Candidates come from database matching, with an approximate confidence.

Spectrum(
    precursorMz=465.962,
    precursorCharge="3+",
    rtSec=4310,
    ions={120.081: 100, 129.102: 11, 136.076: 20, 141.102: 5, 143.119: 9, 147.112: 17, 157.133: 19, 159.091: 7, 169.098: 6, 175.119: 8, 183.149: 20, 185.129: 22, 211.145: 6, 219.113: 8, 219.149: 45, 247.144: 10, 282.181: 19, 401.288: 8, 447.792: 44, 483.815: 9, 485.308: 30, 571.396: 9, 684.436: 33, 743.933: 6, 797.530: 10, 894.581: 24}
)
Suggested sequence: VFALAPIAKPLAGK, probability 0.90
PTMs: none | Calculated mass: 1394.8650 Da | Share of listed intensity explained: 85% | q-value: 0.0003 | Source protein: H/ACA ribonucleoprotein complex subunit 2 (LOC101268074, A0A3Q7J8N7) | Position in protein: 18-31 | Protein's organism: Solanum lycopersicum | Observed mass: 1394.864 Da | Stretches of unproven order: V1-F2, A3-A5, A8-K9, P10-G13
Explained peaks: 120.08 -> F immonium, 129.10 -> y1-H2O, 141.10 -> int AP-CO, 147.11 -> y1, 157.13 -> int AL-CO, 169.10 -> int AP, 183.15 -> int PI-CO, 185.13 -> int AL, 211.15 -> int PI, 219.11 -> int FA, 219.15 -> a2, 247.14 -> b2, 282.18 -> int LAP, 447.79 -> y9²⁺, 485.31 -> y5, 684.44 -> y7, 797.53 -> y8, 894.58 -> y9

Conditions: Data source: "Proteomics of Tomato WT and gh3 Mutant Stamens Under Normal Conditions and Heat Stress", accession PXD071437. The origin of the sample is Solanum lycopersicum. Protease for the digest: trypsin. Measurements were performed with Q Exactive as the instrument.